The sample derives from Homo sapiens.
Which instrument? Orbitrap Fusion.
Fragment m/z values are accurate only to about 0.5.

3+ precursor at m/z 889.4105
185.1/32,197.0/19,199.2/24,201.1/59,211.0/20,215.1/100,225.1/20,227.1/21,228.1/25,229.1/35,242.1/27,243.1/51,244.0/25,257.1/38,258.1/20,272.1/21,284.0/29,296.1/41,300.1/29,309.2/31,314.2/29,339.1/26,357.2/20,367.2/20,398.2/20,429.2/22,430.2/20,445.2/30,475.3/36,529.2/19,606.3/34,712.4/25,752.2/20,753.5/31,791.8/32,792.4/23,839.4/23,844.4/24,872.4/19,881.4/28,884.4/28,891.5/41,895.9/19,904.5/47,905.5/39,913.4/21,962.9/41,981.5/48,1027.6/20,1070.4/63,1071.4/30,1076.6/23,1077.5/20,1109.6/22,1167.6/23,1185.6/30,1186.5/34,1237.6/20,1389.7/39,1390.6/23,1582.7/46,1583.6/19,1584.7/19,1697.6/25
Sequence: ELAAEVEVQDGPNEDGEMFMR[Label:13C(6)15N(4)]PGK[Label:13C(6)15N(2)]
Confidence: near certain
PTMs: a heavy SILAC label on R21 and a heavy SILAC label on K24
Elemental formula: C99[13C]12H174N24[15N]6O41S2
Calculated monoisotopic mass: 2665.2119 Da
Precursor mass error: -0.8 ppm
Cleavages seen: 14 of 23
From protein: Cytochrome c1, heme protein, mitochondrial (CYC1, P08574)
Protein's organism: Homo sapiens
Measured neutral mass: 2665.210 Da
Matched peaks: y3 309.2, y4 475.3, y5 606.3, y6 753.5, y7 884.4, y9 1070.4, y10 1185.6, y14 1582.7, y14++ 791.8, y15 1697.6, y16++ 913.4, y17++ 962.9, y18++ 1027.6, b2 243.1, b3 314.2, y10-H2O 1167.6, y16-H2O++ 904.5, b2-H2O 225.1, b4-H2O 367.2, a2 215.1, a4 357.2, y9 isotope 1071.4, y14 isotope 1583.6